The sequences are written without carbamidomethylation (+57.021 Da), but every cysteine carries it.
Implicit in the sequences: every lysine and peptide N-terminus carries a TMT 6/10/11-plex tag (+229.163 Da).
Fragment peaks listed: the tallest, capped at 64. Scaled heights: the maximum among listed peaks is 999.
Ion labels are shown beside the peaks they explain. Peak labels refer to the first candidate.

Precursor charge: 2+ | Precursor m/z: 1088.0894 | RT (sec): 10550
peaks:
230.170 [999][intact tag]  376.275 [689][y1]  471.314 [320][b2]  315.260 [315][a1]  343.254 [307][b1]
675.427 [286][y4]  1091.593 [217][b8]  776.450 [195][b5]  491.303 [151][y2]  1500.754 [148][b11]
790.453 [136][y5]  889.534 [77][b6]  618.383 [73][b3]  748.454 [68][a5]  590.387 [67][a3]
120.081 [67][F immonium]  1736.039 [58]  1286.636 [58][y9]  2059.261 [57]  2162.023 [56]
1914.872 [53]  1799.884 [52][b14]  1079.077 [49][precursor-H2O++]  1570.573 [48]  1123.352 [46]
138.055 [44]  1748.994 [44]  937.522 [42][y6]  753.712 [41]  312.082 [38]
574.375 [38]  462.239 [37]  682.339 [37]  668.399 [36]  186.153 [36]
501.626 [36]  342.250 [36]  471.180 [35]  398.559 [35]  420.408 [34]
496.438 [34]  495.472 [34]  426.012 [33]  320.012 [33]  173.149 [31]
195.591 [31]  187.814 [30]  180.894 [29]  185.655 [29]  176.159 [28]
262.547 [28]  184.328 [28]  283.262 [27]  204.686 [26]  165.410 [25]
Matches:
1. IQFGTLSDFFDALDK: 0.98
Mods: only the fixed ones
Molecular formula: C96[13C]8H157N19[15N]2O29
Calculated monoisotopic mass: 2174.1665 Da
Precursor error: -1.0 ppm
Intensity explained: 77%
Stretches of unproven order: G4-T5, S7-D8, A12-L13

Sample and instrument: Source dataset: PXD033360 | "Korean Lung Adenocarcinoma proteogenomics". Organism(s): Homo sapiens. Recorded for this sample: material: lung tissue; clinical group: never-smoker lung adenocarcinoma without EGFR or ALK alteration; extract: tryptic peptides, high-pH reversed-phase fraction, global proteome; fraction: 12. Digest: trypsin. Mass spectrometer: Q Exactive. Fragmentation method: HCD.